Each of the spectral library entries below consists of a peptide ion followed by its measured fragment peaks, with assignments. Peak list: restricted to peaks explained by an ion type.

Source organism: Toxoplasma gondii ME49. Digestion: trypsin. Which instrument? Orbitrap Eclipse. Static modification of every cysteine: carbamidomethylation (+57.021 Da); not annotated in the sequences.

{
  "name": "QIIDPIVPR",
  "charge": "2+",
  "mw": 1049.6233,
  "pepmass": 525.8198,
  "mass": [922.574,809.489,696.404,581.377,550.288,516.814,484.325,453.237,452.251,425.243,371.240,355.231,348.705,338.207,337.223,310.213,291.192,272.171,255.145,242.150,229.118,225.123,224.139,214.155,213.087,211.145,201.123,197.128,185.091,183.149,175.119,169.134,101.071,86.096,84.044],
  "ab": [2.7,27.3,20.6,100.0,1.5,21.6,4.5,2.4,11.7,1.2,6.6,1.4,2.5,2.8,4.4,3.8,13.2,9.2,3.4,7.6,6.0,1.0,11.3,22.9,1.2,2.7,2.0,12.1,1.1,3.4,3.5,2.1,2.3,25.0,2.9],
  "assignment": ["y8","y7","y6","y5","b5-17","precursor-18^2","y4","b4-17","b4-18","int. DPIV","y3","b3","y6^2","b3-17","b3-18","int. PIV","y5^2","y2","y2-17","b2","int. ID","b2-17","b2-18","a2","int. DP","int. PI","int. ID-28","int. VP","int. DP-28","int. PI-28","y1","int. VP-28","a1","immonium L/I","immonium Q-17"]
}
Estimated probability: 99%

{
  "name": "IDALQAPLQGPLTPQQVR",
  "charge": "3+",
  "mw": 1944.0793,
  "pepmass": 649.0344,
  "mass": [1123.633,1106.599,1007.550,995.563,938.542,841.489,728.409,667.377,627.359,612.340,553.313,428.212,413.241,385.244,339.204,314.183,313.190,300.156,229.119,201.123,175.119],
  "ab": [9.2,10.8,9.4,61.4,38.8,13.4,47.9,9.2,100.0,19.6,11.7,11.8,11.9,10.9,16.5,10.8,9.5,49.2,32.2,18.0,25.3],
  "assignment": ["y10","y10-17","b10","y9","y8","y7","y6","y12^2","y5","b6","y10-18^2","int. DALQ","b4","a4","int. PLQ","y5^2","int. ALQ","b3","b2","a2","y1"]
}
Estimated probability: 99%

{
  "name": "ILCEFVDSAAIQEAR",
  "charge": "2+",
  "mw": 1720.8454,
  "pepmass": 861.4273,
  "mass": [1206.611,1059.545,961.477,960.475,845.451,758.408,503.254,437.149,246.157,227.174,199.180,175.120,133.043,120.080],
  "ab": [44.3,57.1,100.0,96.2,78.7,22.9,22.5,42.0,24.5,20.8,34.3,28.4,29.0,16.7],
  "assignment": ["y11","y10","y9 iso1","y9","y8","y7","y4","int. CEF","y2","b2","a2","y1","immonium C(cam)","immonium F"]
}
Estimated probability: 99%